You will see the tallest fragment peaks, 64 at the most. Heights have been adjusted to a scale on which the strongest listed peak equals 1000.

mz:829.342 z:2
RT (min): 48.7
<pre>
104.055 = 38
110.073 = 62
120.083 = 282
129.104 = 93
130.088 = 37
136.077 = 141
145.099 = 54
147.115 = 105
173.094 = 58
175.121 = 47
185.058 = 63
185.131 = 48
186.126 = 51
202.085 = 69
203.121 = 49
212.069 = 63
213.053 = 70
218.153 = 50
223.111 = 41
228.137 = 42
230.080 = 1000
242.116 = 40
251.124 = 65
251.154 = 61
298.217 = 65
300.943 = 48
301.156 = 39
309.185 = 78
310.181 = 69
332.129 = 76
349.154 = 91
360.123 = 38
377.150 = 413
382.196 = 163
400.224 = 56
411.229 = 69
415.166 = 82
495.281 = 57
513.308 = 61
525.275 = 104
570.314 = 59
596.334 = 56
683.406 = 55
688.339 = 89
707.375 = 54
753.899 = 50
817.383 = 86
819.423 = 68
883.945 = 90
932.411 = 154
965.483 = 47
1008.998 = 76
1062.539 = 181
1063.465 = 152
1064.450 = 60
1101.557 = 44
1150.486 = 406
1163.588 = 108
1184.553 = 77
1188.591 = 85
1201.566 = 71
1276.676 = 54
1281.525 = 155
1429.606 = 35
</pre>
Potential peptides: {"DNFMSMDEYNTYK": "99%"}
Theoretical neutral mass: 1656.6436 Da | Matched intensity: 55% | Backbone bonds with an ion: 10 of 12 | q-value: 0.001 | From protein: LysM peptidoglycan-binding domain-containing protein (C122C_0532, A0A9Q3SY70) | Protein's organism: Leuconostoc gasicomitatum | Order not shown by the fragments: D1-N2, S5-M6
Matched peaks: 104.055 is immonium M; 120.083 is immonium F; 129.104 is y1-H2O; 130.088 is y1-NH3; 136.077 is immonium Y; 147.115 is y1; 202.085 is a2; 212.069 is b2-H2O; 213.053 is b2-NH3; 230.080 is b2; 310.181 is y2; 349.154 is a3; 360.123 is b3-NH3; 377.150 is b3; 411.229 is y3; 525.275 is y4; 688.339 is y5; 817.383 is y6; 932.411 is y7; 1150.486 is y9; 1281.525 is y10

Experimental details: The sample: material: bacterial cells; medium: meat simulation medium; time: exponential growth phase. Proteins were digested with trypsin. Instrument: Q Exactive HF-X; fragmentation: HCD.